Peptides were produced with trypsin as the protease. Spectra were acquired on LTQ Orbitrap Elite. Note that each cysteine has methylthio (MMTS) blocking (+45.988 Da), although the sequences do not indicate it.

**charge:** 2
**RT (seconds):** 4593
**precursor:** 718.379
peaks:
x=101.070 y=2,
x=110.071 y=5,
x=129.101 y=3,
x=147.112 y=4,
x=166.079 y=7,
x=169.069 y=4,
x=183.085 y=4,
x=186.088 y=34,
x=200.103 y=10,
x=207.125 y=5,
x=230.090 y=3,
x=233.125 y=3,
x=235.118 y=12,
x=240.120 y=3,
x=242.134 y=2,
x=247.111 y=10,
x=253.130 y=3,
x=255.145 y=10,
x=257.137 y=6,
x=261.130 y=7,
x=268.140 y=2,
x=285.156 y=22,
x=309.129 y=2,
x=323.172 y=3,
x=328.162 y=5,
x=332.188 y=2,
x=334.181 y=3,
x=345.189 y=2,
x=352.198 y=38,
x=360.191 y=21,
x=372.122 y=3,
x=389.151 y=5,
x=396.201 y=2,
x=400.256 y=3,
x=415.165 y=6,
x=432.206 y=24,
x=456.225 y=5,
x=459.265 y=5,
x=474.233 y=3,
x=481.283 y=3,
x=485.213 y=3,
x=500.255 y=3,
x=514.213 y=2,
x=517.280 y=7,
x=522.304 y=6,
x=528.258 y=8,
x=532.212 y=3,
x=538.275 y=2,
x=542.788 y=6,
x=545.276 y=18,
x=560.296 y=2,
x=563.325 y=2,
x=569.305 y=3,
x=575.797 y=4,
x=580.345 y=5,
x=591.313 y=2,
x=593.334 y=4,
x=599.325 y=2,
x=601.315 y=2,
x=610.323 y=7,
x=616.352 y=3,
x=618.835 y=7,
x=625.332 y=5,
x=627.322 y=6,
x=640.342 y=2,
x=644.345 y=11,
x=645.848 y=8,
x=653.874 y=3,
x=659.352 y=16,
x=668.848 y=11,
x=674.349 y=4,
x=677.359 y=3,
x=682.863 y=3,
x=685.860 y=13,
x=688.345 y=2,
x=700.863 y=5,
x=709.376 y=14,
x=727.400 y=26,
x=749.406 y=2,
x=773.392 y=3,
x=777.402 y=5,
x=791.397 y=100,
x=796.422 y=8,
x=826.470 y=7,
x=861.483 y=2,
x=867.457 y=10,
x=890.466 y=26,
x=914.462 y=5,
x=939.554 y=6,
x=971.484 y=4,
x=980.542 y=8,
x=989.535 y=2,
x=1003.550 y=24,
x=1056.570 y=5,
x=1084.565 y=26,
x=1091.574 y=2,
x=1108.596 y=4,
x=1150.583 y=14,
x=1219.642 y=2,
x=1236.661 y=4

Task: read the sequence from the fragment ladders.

Precursor at m/z 718.379 and 2+, hence neutral mass 1434.743 Da.

y series read C-terminus first; origin at water plus a proton (19.018):
y2 255.145: +236.127 = a mass that would fit H + V
y3 352.198: +97.053 = P
y5 522.304: +170.106 = a mass that would fit A + V, or G + L/I
y7 796.422: +274.118 = maybe H + H
y8 867.457: +71.035 = A
y9 980.542: +113.085 = L/I
y10 1108.596: +128.054 = Q
y11 1236.661: +128.065 = Q
MH+ minus the last y ion: 199.09 = a mass that would fit A + Q

b ions: N-terminus first, starting mass one proton (1.007):
b2 200.103: +199.096 = a mass that would fit A + Q
b3 328.162: +128.059 = Q
b4 456.225: +128.063 = Q
b5 569.305: +113.080 = L/I
b6 640.342: +71.037 = A
b7 777.402: +137.060 = H
b8 914.462: +137.060 = H
b9 971.484: +57.022 = G
b10 1084.565: +113.081 = L/I
From: last b ion; to: whole peptide (MH+ - H2O); difference: 333.18 = a gap, left open

Sequence with mass gaps: [199.096 Da]QQLAHHGLP[236.127 Da]. L is written for L/I.

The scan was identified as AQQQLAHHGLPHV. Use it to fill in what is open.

AQ accounts for the 199.096 gap (calc. 199.096).
HV accounts for the 236.127 gap (calc. 236.127).
The whole peptide comes to 1434.748 Da, against 1434.743 measured.

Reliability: secure, 99%
Fragment ions:
y(3): 352.198
b(10): 1084.565
parent-H2O²⁺: 709.376
b(2): 200.103
y(8): 867.457
y(2): 255.145
y(7): 796.422
y(9): 980.542
y(11)²⁺: 618.835
y(11)-NH3²⁺: 610.323
b(10)²⁺: 542.788
y(5): 522.304
b(7): 777.402
a(10): 1056.570
b(3): 328.162
b(8): 914.462
b(4): 456.225
immonium H: 110.071
y(10): 1108.596
y(11): 1236.661
b(9): 971.484
y(12)-NH3²⁺: 674.349
b(5): 569.305
y(12)²⁺: 682.863
y(10)-NH3: 1091.574
y(11)-NH3: 1219.642
immonium Q: 101.070
b(11)²⁺: 591.313
a(7): 749.406
b(6): 640.342